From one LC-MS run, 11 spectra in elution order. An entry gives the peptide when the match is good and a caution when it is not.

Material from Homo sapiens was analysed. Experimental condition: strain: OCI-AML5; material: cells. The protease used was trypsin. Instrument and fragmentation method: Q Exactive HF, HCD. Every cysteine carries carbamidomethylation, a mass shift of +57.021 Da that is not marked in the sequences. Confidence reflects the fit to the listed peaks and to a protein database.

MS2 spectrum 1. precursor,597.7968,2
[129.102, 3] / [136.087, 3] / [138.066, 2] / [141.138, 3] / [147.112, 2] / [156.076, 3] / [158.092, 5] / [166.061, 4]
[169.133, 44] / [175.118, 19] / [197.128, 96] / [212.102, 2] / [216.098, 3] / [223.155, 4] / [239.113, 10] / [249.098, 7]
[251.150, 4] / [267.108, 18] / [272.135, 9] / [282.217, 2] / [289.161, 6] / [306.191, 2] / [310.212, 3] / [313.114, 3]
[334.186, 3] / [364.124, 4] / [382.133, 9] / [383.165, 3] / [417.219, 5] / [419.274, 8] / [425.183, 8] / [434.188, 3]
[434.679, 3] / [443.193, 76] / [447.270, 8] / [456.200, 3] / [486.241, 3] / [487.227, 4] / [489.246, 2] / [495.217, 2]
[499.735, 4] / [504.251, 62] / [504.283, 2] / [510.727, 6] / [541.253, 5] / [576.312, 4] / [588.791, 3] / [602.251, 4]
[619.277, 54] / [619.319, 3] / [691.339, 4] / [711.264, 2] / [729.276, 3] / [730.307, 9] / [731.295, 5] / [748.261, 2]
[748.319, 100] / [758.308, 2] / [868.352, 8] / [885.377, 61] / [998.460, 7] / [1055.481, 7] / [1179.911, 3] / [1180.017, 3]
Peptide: [+26.0157]-LGIHEDSQNR (very likely)
Source protein: Heat shock protein HSP 90-alpha (HSP90AA1, P07900)
Identified fragments:
ion	m/z
y1	175.118
y2	289.161
y3	417.219
y4	504.251
y5	619.277
y6	748.319
y7	885.377
y7^2+	443.193
y8	998.460
y8^2+	499.735
y9	1055.481
b2	197.128
b3	310.212
b4	447.270
b5	576.312
b6	691.339
y1-NH3	158.092
y2-NH3	272.135
y4-H2O	486.241
y4-NH3	487.227
y5-NH3	602.251
y6-H2O	730.307
y6-NH3	731.295
y7-NH3	868.352
y7-H2O^2+	434.188
y7-NH3^2+	434.679
a2	169.133
a3	282.217
a4	419.274
prec-H2O^2+	588.791
internal SQ	216.098
internal IH-CO	223.155
internal HE-CO	239.113
internal HE-H2O	249.098
internal IH	251.150
internal HE	267.108
internal HED-H2O	364.124
internal HED	382.133
internal IHED	495.217

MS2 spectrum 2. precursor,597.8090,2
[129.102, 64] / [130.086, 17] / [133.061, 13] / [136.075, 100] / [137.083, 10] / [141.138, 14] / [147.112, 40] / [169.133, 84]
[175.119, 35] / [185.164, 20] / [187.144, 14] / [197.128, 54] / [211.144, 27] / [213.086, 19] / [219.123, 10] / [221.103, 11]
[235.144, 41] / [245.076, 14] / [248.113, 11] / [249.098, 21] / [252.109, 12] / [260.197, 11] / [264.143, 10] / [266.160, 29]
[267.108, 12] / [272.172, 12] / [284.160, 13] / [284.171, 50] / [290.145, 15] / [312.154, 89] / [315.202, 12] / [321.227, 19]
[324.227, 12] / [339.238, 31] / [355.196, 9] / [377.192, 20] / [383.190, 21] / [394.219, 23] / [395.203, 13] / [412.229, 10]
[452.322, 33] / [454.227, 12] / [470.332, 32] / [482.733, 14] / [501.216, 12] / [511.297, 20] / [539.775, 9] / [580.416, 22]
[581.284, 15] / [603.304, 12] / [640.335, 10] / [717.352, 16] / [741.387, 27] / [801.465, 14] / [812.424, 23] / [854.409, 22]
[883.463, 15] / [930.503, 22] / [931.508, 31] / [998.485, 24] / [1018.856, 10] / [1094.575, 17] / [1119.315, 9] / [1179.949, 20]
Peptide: [+26.0157]-VADAATEVQHK (very likely)
Source protein: Centrosomal protein of 170 kDa (CEP170, Q5SW79)
Identified fragments:
ion	m/z
y1	147.112
y2	284.171
y3	412.229
y4	511.297
y5	640.335
y6	741.387
y7	812.424
y8	883.463
y9	998.485
b2	197.128
b3	312.154
b4	383.190
b5	454.227
y1-H2O	129.102
y1-NH3	130.086
y2-H2O	266.160
y3-H2O	394.219
y3-NH3	395.203
a2	169.133
a3	284.160
a4	355.196

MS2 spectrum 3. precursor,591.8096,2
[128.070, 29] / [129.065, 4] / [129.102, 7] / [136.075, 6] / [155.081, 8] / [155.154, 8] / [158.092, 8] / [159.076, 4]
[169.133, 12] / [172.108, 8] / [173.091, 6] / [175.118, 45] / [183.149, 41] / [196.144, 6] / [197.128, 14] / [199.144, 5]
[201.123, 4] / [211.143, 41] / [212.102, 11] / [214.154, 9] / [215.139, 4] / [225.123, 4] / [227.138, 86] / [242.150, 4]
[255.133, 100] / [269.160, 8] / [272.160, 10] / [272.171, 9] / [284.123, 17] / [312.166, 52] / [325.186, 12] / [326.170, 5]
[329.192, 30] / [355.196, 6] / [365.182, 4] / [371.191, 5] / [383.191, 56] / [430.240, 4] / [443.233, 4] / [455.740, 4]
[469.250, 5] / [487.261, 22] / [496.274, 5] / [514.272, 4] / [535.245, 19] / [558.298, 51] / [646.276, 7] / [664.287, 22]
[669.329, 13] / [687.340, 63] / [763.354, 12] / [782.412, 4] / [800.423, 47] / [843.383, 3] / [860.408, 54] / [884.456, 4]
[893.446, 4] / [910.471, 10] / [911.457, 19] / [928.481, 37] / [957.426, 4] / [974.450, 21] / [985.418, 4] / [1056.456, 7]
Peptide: [+26.0157]-VEQIEAGTPGR (very likely)
Source protein: Thioredoxin reductase 1, cytoplasmic (TXNRD1, Q16881)
Identified fragments:
ion	m/z
y1	175.118
y3	329.192
y4	430.240
y5	487.261
y6	558.298
y7	687.340
y8	800.423
y9	928.481
b2	255.133
b3	383.191
b4	496.274
y1-NH3	158.092
y3-NH3	312.166
y5-H2O	469.250
y7-H2O	669.329
y8-H2O	782.412
y9-H2O	910.471
y9-NH3	911.457
y9-H2O^2+	455.740
b3-H2O	365.182
a2	227.138
a3	355.196
internal AG	129.065
internal PG	155.081
internal GT	159.076
internal QI-CO	214.154
internal QI	242.150
internal EQI	371.191

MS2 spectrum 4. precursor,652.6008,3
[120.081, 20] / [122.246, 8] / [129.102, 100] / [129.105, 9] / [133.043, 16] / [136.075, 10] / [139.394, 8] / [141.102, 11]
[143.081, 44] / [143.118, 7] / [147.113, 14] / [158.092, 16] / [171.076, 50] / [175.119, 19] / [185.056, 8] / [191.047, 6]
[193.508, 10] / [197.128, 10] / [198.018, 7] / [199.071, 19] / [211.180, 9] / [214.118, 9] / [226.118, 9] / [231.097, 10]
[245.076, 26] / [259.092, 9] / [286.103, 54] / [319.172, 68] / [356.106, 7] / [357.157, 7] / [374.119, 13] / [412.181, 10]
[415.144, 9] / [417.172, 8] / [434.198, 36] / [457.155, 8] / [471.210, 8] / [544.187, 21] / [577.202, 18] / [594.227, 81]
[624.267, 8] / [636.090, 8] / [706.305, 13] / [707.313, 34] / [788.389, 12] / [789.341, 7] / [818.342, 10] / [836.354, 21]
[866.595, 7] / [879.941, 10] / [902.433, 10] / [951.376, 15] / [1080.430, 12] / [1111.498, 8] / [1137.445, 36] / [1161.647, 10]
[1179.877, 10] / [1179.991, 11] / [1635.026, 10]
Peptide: [+26.0157]-SGDEEFKGEDELCDSGR (very likely)
Source protein: A-kinase anchor protein 8 (AKAP8, O43823)
Identified fragments:
ion	m/z
y1	175.119
y3	319.172
y4	434.198
y5	594.227
y6	707.313
y7	836.354
y8	951.376
y9	1080.430
y10	1137.445
b2	171.076
b3	286.103
b4	415.144
b5	544.187
y1-NH3	158.092
y4-NH3	417.172
y5-NH3	577.202
y7-H2O	818.342
y11-H2O^2+	624.267
a2	143.081
internal EE-CO	231.097
internal DE	245.076
internal EE	259.092
internal DEE-H2O	356.106
internal DEE	374.119
Imm-F	120.081
Imm-C(cam)	133.043

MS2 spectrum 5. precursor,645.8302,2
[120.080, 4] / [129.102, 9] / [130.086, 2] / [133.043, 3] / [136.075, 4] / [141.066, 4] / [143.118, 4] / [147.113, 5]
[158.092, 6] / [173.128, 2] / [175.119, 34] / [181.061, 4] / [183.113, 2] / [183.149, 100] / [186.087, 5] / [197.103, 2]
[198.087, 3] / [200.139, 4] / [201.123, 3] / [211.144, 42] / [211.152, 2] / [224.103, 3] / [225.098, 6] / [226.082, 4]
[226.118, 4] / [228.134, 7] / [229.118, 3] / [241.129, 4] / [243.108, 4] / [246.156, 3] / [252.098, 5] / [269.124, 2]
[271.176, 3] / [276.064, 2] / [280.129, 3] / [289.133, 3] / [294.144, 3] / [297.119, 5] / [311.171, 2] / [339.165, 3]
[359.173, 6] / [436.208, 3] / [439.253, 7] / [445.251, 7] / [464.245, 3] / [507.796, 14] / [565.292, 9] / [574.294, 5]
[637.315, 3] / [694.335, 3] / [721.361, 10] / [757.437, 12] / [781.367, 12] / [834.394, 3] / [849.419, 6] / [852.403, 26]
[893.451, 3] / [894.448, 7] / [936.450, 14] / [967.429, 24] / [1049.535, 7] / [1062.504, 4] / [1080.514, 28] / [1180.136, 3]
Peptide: [+26.0157]-ALLDASETTSTR (likely)
Identified fragments:
ion	m/z
y1	175.119
y4	464.245
y5	565.292
y6	694.335
y7	781.367
y8	852.403
y9	967.429
y10	1080.514
b2	211.144
b4	439.253
y1-NH3	158.092
y8-H2O	834.394
y10-H2O	1062.504
a2	183.149
prec-NH3^2+	637.315
internal LD-CO	201.123
internal LD	229.118

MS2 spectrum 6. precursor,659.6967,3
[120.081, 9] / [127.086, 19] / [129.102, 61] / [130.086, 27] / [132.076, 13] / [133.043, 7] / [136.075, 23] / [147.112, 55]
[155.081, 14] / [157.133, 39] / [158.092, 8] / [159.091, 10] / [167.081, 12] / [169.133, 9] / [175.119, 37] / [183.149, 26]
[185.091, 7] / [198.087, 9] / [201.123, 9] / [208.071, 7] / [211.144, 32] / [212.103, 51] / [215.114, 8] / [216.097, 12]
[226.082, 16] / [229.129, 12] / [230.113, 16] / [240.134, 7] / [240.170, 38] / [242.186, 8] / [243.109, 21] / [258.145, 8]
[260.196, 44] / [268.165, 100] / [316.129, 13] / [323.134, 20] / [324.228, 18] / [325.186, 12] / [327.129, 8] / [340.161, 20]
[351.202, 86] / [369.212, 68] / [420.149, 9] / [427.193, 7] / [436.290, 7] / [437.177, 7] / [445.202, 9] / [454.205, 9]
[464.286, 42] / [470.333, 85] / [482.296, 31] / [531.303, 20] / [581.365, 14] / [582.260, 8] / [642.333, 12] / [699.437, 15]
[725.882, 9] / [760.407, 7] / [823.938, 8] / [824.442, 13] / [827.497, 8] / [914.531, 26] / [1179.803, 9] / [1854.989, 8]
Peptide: [+26.0157]-IQTLPNQNQSQTQPLLK (very likely)
Source protein: Cell division cycle and apoptosis regulator protein 1 (CCAR1, Q8IX12)
Identified fragments:
ion	m/z
y1	147.112
y2	260.196
y4	470.333
y6	699.437
y7	827.497
y8	914.531
b2	268.165
b3	369.212
b4	482.296
y1-H2O	129.102
y1-NH3	130.086
y2-H2O	242.186
y5-NH3	581.365
b3-H2O	351.202
b4-H2O	464.286
a2	240.170
internal LP-CO	183.149
internal QS-H2O	198.087
internal LP	211.144
internal PN	212.103
internal NQ-CO	215.114
internal QS	216.097
internal QT	230.113
internal NQ	243.109
internal PLL	324.228
internal LPN	325.186
internal PNQ	340.161
internal QSQT	445.202
internal PNQN	454.205
internal PNQNQ	582.260

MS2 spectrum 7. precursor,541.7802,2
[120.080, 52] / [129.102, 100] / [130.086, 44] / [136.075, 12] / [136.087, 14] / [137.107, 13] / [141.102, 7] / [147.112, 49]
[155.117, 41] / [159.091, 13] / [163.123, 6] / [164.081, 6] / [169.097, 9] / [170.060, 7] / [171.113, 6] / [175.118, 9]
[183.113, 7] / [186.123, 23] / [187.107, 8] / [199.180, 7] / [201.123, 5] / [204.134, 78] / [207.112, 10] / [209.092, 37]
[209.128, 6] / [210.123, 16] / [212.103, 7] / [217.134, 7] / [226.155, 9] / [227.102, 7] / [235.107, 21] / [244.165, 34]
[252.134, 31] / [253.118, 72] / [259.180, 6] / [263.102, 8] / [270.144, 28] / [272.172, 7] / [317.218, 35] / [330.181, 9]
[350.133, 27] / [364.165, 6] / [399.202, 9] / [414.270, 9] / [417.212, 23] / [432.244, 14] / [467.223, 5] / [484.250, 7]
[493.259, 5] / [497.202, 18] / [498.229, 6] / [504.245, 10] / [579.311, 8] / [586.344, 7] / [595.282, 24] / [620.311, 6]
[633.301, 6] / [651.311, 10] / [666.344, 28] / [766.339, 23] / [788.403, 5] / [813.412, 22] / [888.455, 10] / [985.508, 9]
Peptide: [+26.0157]-DKFSFDLGK (very likely)
Source protein: Peptidyl-prolyl cis-trans isomerase FKBP4 (FKBP4, Q02790)
Identified fragments:
ion	m/z
y1	147.112
y2	204.134
y3	317.218
y4	432.244
y5	579.311
y6	666.344
y7	813.412
b2	270.144
b3	417.212
b4	504.245
b5	651.311
b6	766.339
y1-H2O	129.102
y1-NH3	130.086
y2-H2O	186.123
y2-NH3	187.107
b2-H2O	252.134
b2-NH3	253.118
b3-H2O	399.202
b5-H2O	633.301
internal LG	171.113
internal FS-CO	207.112
internal FS	235.107
internal FD	263.102
internal SFD	350.133
internal FSFD	497.202
Imm-F	120.080

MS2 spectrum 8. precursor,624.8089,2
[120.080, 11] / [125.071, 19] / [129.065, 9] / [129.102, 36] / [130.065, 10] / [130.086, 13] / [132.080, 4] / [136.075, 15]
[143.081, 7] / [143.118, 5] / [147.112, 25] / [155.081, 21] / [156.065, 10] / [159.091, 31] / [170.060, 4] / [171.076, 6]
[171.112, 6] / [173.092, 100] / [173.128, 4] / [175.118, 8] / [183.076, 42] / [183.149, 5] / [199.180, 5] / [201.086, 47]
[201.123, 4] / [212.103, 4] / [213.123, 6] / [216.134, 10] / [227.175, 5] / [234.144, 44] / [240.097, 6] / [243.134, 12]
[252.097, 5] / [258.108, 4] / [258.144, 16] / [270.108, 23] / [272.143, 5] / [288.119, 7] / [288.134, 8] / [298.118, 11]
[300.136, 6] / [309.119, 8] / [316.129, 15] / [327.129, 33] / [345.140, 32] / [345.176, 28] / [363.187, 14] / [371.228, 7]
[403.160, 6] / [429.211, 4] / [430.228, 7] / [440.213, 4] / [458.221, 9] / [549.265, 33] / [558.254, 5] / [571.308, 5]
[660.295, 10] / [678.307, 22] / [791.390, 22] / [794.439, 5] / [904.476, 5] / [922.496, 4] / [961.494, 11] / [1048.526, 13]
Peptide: [+26.0157]-SSSGLLEWESK (very likely)
Source protein: Heterogeneous nuclear ribonucleoprotein L (HNRNPL, P14866)
Identified fragments:
ion	m/z
y1	147.112
y2	234.144
y3	363.187
y4	549.265
y5	678.307
y6	791.390
y7	904.476
y8	961.494
y9	1048.526
b2	201.086
b3	288.119
b4	345.140
b5	458.221
b6	571.308
y1-H2O	129.102
y1-NH3	130.086
y2-H2O	216.134
y3-H2O	345.176
y5-H2O	660.295
b2-H2O	183.076
b3-H2O	270.108
b4-H2O	327.129
b5-H2O	440.213
a2	173.092
a5	430.228
internal GL-CO	143.118
internal GL	171.112
internal LL-CO	199.180
internal LL	227.175
internal LE	243.134
internal SGL	258.144
internal EW-CO	288.134
internal EW-H2O	298.118
internal EW	316.129
internal SGLL	371.228
internal WES	403.160
internal LEW	429.211
internal LEWE	558.254
Imm-W	159.091

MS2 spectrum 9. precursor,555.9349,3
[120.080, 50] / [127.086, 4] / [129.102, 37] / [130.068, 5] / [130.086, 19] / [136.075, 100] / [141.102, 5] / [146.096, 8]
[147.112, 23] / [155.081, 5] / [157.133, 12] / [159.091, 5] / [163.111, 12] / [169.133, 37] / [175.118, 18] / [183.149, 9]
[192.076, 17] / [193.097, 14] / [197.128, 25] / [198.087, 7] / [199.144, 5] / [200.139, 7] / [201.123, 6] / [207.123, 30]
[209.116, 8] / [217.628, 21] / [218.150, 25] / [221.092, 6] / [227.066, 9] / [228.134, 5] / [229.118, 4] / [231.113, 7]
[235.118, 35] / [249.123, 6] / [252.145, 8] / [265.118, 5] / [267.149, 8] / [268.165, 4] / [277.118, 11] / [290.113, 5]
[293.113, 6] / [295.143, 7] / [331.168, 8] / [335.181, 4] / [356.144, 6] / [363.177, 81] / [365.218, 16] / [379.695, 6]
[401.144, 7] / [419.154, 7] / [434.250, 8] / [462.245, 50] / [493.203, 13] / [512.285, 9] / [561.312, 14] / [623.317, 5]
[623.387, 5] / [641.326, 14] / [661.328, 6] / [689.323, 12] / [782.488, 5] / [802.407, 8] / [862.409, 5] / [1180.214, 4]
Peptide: [+26.0157]-AHQVVEDGYEFFAK (very likely)
Identified fragments:
ion	m/z
y1	147.112
y2	218.150
y3	365.218
y4	512.285
y5	641.326
b2	235.118
b3	363.177
b4	462.245
b5	561.312
b8	862.409
y1-H2O	129.102
y1-NH3	130.086
y2-H2O	200.139
y2-NH3	201.123
y5-H2O	623.317
a2	207.123
a3	335.181
a4	434.250
internal GY-CO	193.097
internal VV	199.144
internal GY	221.092
internal QV	228.134
internal VE	229.118
internal EF-CO	249.123
internal YE-CO	265.118
internal FF-CO	267.149
internal EF	277.118
internal YE	293.113
internal FF	295.143
Imm-F	120.080
Imm-Y	136.075

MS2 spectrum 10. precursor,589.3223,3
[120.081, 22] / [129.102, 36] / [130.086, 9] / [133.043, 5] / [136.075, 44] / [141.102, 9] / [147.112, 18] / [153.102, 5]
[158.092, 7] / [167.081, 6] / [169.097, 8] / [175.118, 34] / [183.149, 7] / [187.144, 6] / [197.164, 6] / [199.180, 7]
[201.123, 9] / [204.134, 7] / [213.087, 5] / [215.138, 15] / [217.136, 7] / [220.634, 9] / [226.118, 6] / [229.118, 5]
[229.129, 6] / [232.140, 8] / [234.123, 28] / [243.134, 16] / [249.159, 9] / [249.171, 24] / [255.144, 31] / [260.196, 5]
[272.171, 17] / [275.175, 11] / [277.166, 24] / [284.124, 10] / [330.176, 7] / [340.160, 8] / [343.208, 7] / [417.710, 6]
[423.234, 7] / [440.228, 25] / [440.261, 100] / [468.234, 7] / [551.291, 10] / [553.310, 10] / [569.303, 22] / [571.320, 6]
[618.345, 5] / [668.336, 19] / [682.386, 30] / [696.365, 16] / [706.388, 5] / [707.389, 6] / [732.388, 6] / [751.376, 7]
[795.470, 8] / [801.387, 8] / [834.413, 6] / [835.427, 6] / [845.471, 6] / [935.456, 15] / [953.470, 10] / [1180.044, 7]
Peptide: [+26.0157]-IHYLDTTTLIEPAPR (very likely)
Source protein: Crk-like protein (CRKL, P46109)
Identified fragments:
ion	m/z
y1	175.118
y2	272.171
y3	343.208
y4	440.261
y4^2+	220.634
y5	569.303
y6	682.386
y7	795.470
b2	277.166
b3	440.228
b4	553.310
b5	668.336
y1-NH3	158.092
y2-NH3	255.144
y4-NH3	423.234
y5-H2O	551.291
b6-H2O	751.376
b8-H2O	953.470
a2	249.171
internal PA-CO	141.102
internal PA	169.097
internal TL-CO	187.144
internal LD-CO	201.123
internal TL	215.138
internal LD	229.118
internal IE	243.134
Imm-Y	136.075

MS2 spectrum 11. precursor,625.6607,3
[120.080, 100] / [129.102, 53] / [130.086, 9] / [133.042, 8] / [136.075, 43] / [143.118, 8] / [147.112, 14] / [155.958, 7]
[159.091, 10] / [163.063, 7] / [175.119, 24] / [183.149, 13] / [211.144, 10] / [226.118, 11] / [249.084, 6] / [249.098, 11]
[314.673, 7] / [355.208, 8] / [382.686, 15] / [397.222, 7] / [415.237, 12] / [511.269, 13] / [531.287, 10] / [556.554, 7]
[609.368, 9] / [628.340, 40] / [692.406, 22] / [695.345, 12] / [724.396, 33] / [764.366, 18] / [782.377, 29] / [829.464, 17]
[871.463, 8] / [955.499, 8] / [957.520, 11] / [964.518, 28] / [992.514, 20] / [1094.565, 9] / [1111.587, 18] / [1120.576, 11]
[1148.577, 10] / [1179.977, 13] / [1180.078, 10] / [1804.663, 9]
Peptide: [+26.0157]-VRDVLDFYNVPIQDR (toss-up)
Identified fragments:
ion	m/z
y1	175.119
y4	531.287
y5	628.340
y5^2+	314.673
b3	397.222
b5	609.368
b6	724.396
b7	871.463
b9	1148.577
a9	1120.576
internal PI-CO	183.149
internal PI	211.144
Imm-F	120.080
Imm-Y	136.075